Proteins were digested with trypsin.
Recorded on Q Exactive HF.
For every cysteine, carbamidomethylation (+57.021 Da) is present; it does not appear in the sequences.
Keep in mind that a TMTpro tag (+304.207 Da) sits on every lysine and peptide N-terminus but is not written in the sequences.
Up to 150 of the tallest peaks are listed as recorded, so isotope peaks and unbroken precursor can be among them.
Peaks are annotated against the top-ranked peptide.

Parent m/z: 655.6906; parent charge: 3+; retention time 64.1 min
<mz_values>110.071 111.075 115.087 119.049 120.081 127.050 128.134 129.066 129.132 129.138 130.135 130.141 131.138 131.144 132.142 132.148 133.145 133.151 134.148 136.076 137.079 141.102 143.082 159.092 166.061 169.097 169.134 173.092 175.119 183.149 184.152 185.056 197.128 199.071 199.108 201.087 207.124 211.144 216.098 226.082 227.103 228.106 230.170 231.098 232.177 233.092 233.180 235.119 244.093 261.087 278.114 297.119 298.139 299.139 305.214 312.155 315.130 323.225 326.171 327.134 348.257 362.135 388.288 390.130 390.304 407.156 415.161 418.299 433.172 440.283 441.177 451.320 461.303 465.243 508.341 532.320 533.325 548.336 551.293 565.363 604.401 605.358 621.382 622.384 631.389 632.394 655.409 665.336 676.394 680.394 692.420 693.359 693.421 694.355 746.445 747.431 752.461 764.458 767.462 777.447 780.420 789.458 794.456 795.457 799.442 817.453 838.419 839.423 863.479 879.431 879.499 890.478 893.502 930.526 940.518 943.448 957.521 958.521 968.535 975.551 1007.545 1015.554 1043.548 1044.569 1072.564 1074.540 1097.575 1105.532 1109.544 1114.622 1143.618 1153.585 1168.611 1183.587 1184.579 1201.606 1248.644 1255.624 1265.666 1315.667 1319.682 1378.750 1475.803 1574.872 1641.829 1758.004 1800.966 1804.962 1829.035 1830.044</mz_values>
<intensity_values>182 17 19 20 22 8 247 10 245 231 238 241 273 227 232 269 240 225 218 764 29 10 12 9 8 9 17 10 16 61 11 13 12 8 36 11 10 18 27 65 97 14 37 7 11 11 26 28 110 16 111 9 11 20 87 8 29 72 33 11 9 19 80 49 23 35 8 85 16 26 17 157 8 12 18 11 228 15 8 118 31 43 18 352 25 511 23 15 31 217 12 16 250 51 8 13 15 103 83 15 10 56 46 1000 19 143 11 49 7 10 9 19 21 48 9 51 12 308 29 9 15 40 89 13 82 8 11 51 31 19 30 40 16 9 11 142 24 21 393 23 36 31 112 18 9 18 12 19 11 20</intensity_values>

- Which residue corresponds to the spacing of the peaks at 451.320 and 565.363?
  gap=114.043; residue=asparagine (N); residue mass=114.043

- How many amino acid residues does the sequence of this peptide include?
  12 residues.

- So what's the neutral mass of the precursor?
  M = (m/z − 1.00728) × 3 = 1964.050 Da.

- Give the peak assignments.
  451.320 → y1
565.363 → y2
622.384 → y3
693.421 → y4
764.458 → y5
893.502 → y6
1007.545 → y7
418.299 → b1
533.325 → b2
632.394 → b3
795.457 → b4
958.521 → b5
1072.564 → b6
1201.606 → b7
548.336 → y2-NH3
605.358 → y3-NH3
676.394 → y4-NH3
747.431 → y5-NH3
1153.585 → y8-NH3
1315.667 → y9-H2O
777.447 → b4-H2O
940.518 → b5-H2O
1183.587 → b7-H2O
1184.579 → b7-NH3
1255.624 → b8-NH3
390.304 → a1
604.401 → a3
767.462 → a4
930.526 → a5
1044.569 → a6
115.087 → int AA-CO
129.066 → int AG
143.082 → int AA
173.092 → int EA-CO
201.087 → int EA
216.098 → int NE-CO
226.082 → int NE-H2O
244.093 → int NE
278.114 → int YN
297.119 → int NEA-H2O
299.139 → int YY-CO
315.130 → int NEA
327.134 → int YY
407.156 → int YNE
441.177 → int YYN
136.076 → imm. Y
305.214 → cleaved tag
128.134 → reporter
129.132 → reporter
129.138 → reporter
130.135 → reporter
130.141 → reporter
131.138 → reporter
131.144 → reporter
132.142 → reporter
132.148 → reporter
133.145 → reporter
133.151 → reporter
134.148 → reporter
137.079 → imm. Y isotope

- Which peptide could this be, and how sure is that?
  * IN[Deamidated]VYYNEAAGNK: 99%

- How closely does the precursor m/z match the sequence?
  0.0 ppm, based on a calculated m/z of 655.6906.

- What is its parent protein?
  Tubulin beta-2A chain (Tubb2a, P85108), residues 47 to 58; it is shared, with other genes numbering 1.